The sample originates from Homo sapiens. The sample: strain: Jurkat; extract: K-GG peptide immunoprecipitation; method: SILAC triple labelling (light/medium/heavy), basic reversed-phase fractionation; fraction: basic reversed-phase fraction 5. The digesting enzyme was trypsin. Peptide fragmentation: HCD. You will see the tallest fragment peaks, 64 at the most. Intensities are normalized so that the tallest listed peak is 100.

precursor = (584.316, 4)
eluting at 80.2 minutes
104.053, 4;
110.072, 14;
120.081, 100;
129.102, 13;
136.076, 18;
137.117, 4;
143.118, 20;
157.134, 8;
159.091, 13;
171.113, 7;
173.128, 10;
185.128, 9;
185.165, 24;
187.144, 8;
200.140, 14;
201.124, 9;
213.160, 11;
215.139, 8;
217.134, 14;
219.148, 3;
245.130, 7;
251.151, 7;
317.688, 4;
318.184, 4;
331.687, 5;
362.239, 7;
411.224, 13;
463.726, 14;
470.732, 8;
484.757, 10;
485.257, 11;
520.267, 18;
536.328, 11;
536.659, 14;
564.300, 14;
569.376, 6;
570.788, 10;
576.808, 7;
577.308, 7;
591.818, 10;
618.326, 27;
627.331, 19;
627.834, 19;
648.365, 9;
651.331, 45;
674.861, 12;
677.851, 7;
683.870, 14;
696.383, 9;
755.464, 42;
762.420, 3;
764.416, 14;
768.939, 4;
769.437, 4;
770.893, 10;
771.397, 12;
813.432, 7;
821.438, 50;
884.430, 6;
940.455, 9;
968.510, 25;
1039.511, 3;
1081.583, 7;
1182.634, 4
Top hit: HLKEAMTDIITLFGLSSN[Deamidated]SKK (very strong, 99%)
Modifications: deamidation on N18; Theoretical neutral mass: 2333.2301 Da; Explained intensity: 66%; Bonds covered: 12 of 20; Source protein: Carnitine O-palmitoyltransferase 1, liver isoform (CPT1A, P50416); Protein positions: 753-773; Organism: Homo sapiens; Stretches of unproven order: H1-L2, K3-T7, S17-N18, S19-K21
Fragment ions: {"104.053": "immonium M", "110.072": "immonium H", "120.081": "immonium F", "129.102": "y_1-H2O+", "143.118": "int GL-CO", "171.113": "int GL", "173.128": "int LS-CO", "187.144": "int IT-CO", "201.124": "int LS", "215.139": "int IT", "251.151": "b_2+", "318.184": "int LFG", "362.239": "y_3+", "411.224": "y_8++", "463.726": "b_8++", "484.757": "y_9++", "485.257": "y_9++ iso1", "520.267": "b_9++", "564.300": "y_5+", "576.808": "b_10++", "577.308": "b_10++ iso1", "591.818": "y_11++", "618.326": "b_11-H2O++", "627.331": "b_11++", "627.834": "b_11++ iso1", "648.365": "y_12++", "651.331": "y_6+", "674.861": "b_12-H2O++", "683.870": "b_12++", "762.420": "y_14++", "764.416": "y_7+", "821.438": "y_8+", "968.510": "y_9+", "1039.511": "b_9+", "1081.583": "y_10+", "1182.634": "y_11+"}